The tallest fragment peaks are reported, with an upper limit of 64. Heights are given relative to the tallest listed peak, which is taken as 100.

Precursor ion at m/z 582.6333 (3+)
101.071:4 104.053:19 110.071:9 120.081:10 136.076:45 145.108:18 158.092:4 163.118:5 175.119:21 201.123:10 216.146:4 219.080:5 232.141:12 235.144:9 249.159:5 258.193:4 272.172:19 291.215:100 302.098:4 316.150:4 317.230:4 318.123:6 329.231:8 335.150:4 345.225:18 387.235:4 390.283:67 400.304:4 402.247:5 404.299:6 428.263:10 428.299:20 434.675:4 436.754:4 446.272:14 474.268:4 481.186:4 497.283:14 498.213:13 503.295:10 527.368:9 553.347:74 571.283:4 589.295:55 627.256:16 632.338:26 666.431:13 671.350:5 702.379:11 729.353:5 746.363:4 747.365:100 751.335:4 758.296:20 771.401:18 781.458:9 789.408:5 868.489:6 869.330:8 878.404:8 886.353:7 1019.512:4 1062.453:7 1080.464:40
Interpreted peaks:
291.215 → y1+
390.283 → y2+
553.347 → y3+
666.431 → y4+
781.458 → y5+
868.489 → y6+
232.141 → b1+
345.225 → b2+
446.272 → b3+
503.295 → b4+
632.338 → b5+
747.365 → b6+
878.404 → b7+
1080.464 → b9+
428.263 → b3-H2O+
729.353 → b6-H2O+
1062.453 → b9-H2O+
317.230 → a2+
219.080 → internal MS
302.098 → internal GED
316.150 → internal SDI
104.053 → Imm-M
136.076 → Imm-Y
145.108 → tag ion
Candidates: {"[iTRAQ4plex]-SITGEDMSDIYVK[iTRAQ4plex]": "confident, 99%"}
PTMs: an iTRAQ 4-plex tag on the N-terminus and an iTRAQ 4-plex tag on K13 | Calculated monoisotopic mass: 1744.8797 Da | Intensity explained: 62% | Bond coverage: 12 of 12

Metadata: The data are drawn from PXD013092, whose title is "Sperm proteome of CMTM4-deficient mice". Biological source: Mus musculus. Recorded for this sample: material: sperm; itraq mix: Cmtm4 knockout and wild type. Protein digestion was performed with trypsin. MS/MS acquired on Q Exactive.